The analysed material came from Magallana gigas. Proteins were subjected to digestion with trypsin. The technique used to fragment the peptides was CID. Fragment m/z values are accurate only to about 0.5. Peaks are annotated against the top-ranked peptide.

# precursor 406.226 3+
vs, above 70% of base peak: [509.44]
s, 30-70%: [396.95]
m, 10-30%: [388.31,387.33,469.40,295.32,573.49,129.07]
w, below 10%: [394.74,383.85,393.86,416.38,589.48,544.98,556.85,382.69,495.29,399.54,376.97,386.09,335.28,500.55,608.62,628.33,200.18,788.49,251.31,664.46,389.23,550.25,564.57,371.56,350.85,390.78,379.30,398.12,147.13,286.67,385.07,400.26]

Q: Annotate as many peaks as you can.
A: y1 +K (147.13), y4 +WQK (589.48), y4 2+ (295.32), y6 2+ +LE (416.38), y8 2+ +GE (509.44), y9 2+ +K (573.49), b2 +AK (200.18), b6 (628.33), y1-H2O or b3 2+ (129.07)

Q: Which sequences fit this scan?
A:
1. AKGELEWQKK - 99%

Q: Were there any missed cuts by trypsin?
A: 2 (after K2 and K9).

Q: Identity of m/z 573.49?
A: That's y9 2+ at m/z 573.49, in other words the last 9 residues (KGELEWQKK), charge 2+.